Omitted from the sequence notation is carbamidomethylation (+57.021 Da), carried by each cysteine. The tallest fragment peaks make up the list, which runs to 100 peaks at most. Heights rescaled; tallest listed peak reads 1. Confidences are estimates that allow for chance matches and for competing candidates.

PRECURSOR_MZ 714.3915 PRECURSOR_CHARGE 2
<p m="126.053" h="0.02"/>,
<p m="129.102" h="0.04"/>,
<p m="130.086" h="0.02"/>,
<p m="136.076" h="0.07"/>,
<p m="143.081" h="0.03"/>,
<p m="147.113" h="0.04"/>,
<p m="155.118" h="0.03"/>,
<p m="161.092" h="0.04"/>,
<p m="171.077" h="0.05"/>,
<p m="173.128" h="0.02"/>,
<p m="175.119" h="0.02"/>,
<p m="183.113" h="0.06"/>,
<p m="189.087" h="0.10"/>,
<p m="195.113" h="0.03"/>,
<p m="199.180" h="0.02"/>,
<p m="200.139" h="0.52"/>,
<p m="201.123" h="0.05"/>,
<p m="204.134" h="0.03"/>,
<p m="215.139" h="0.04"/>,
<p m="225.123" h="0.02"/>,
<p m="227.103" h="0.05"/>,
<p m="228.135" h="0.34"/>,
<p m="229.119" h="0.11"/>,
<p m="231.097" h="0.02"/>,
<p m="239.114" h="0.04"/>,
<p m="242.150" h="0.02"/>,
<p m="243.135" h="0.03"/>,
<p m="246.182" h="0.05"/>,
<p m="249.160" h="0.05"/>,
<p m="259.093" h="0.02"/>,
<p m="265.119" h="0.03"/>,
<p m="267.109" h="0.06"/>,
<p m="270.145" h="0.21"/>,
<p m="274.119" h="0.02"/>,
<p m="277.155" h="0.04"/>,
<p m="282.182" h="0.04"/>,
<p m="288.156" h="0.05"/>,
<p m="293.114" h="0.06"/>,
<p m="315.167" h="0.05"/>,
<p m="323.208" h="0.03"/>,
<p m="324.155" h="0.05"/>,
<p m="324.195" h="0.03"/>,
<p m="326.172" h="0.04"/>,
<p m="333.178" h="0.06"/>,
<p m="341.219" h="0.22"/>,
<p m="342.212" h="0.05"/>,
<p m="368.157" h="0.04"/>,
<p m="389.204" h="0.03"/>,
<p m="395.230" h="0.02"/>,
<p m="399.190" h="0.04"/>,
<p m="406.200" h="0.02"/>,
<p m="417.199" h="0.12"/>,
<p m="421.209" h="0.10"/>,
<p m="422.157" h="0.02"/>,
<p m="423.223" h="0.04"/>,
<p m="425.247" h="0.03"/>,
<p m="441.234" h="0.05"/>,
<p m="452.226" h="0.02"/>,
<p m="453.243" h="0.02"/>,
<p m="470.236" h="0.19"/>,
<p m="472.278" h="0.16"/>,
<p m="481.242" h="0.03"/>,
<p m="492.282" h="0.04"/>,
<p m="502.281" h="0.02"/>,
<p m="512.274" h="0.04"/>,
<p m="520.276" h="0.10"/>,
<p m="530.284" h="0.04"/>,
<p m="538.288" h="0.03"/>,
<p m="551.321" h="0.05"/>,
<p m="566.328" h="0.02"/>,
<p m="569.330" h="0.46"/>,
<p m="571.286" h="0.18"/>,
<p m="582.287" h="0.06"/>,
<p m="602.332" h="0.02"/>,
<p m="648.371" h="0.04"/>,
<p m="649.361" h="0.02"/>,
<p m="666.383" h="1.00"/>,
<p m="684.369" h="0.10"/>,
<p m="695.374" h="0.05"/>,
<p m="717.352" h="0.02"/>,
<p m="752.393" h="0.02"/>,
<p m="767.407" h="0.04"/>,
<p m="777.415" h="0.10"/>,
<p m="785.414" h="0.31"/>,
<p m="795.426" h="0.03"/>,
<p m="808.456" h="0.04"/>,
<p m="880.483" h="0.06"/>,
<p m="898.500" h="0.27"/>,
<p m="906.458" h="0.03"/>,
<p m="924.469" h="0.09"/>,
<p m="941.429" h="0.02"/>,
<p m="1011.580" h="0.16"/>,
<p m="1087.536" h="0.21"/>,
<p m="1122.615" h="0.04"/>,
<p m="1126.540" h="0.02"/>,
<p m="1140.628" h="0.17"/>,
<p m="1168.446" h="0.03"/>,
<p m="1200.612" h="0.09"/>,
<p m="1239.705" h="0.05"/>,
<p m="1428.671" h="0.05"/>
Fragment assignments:
147.113	y1
204.134	y2
333.178	y3
470.236	y4
571.286	y5
684.369	y6
785.414	y7
898.500	y8
1011.580	y9
1140.628	y10
1239.705	y11
189.087	b2
288.156	b3
417.199	b4
530.284	b5
129.102	y1-H2O
130.086	y1-NH3
315.167	y3-H2O
452.226	y4-H2O
767.407	y7-H2O
880.483	y8-H2O
1122.615	y10-H2O
171.077	b2-H2O
270.145	b3-H2O
399.190	b4-H2O
512.274	b5-H2O
161.092	a2
389.204	a4
368.157	THE internal
453.243	TLTH internal
481.242	LTHE internal
Candidates: {"STVELLTLTHEGK": "high, 99%"}
Modifications: none
Molecular formula: C62H106N16O22
Bond coverage: 11 of 12
Residues whose order the peaks leave open: S1-T2
Probable second peptide in the scan: NLIYEEPPPEVK (2+, m/z 714.38): b2 228.135, y2 246.182, b3 341.219, y4 472.278, y5 569.330, y6 666.383, y7 795.426, y8 924.469, y9 1087.536, y10 1200.612

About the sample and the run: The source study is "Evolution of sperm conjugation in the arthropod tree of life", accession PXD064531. Experimental condition: organism: Cuerna striata; material: spermatostyles (pooled from several males); extract: SDS-PAGE gel slice, in-gel tryptic digest; fraction: gel slice 2. Digestion was done with trypsin. Instrument | Orbitrap Fusion Lumos.